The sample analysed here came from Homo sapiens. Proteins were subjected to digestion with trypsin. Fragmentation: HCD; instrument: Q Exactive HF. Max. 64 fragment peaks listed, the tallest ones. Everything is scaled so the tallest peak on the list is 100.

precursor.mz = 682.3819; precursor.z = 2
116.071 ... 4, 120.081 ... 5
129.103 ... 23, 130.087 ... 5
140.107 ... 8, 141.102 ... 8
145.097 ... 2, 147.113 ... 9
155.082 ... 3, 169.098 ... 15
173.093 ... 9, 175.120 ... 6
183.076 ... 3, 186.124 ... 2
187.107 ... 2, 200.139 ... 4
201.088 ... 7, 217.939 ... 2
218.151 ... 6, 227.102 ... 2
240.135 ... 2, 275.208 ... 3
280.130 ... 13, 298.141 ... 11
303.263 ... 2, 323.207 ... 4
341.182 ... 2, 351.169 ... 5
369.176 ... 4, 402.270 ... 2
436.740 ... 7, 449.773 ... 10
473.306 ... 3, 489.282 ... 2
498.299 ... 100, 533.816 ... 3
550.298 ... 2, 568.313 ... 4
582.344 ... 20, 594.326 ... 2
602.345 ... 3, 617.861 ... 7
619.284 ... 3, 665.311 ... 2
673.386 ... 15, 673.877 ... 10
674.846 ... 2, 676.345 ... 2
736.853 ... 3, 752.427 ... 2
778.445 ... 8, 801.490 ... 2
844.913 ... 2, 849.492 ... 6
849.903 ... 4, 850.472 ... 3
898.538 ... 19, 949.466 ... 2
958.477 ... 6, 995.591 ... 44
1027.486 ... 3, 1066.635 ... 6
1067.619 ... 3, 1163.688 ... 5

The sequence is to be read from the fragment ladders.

The neutral mass calculated from the precursor m/z 682.3819 and charge 2+ is 1362.749 Da.

Start at 19.018 (water plus a proton) and follow the y series from the C-terminus:
y1 147.113: +128.095 = K
y2 218.151: +71.038 = A
y? 402.270: +184.119 = a mass that would fit A + L/I
y? 473.306: +71.036 = A
y? 602.345: +129.039 = E
y? 673.386: +71.041 = A
y? 801.490: +128.104 = K
y? 898.538: +97.048 = P
y? 995.591: +97.053 = P
y? 1066.635: +71.044 = A
y? 1163.688: +97.053 = P
Last y ion to whole peptide (MH+): 200.07 = a mass that would fit A + E, or C + P

b ladder, starting at 1.007 for a proton, read from the N-terminus:
b2 201.088: +200.081 = a mass that would fit A + E, or C + P
b3 298.141: +97.053 = P
b4 369.176: +71.035 = A

From these steps alone: <gap 200.081>PAPPKAEA<gap 184.119>AK.

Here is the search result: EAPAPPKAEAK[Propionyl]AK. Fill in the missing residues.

200.081: EA, 200.080 by calculation
184.119: K[Propionyl], 184.121 by calculation
Its calculated mass is 1362.751 Da, and the precursor gives 1362.749.

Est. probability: 0.90
Peak identities:
| m/z | ion |
|---|---|
| 129.103 | y1-H2O+ |
| 130.087 | y1-NH3+ |
| 141.102 | int(AP-CO) |
| 147.113 | y1+ |
| 169.098 | int(AP) |
| 173.093 | a2+ |
| 183.076 | b2-H2O+ |
| 200.139 | y2-H2O+ |
| 201.088 | b2+ |
| 218.151 | y2+ |
| 240.135 | int(APA) |
| 280.130 | b3-H2O+ |
| 298.141 | b3+ |
| 323.207 | int(PPK) |
| 341.182 | a4+ |
| 351.169 | b4-H2O+ |
| 369.176 | b4+ |
| 402.270 | y3+ |
| 449.773 | y8++ |
| 473.306 | y4+ |
| 498.299 | y9++ |
| 533.816 | y10++ |
| 582.344 | y11++ |
| 594.326 | int(PPKAEA) |
| 602.345 | y5+ |
| 617.861 | y12++ |
| 673.386 | y6+ |
| 673.877 | prec-NH3++ |
| 801.490 | y7+ |
| 898.538 | y8+ |
| 995.591 | y9+ |
| 1066.635 | y10+ |
| 1163.688 | y11+ |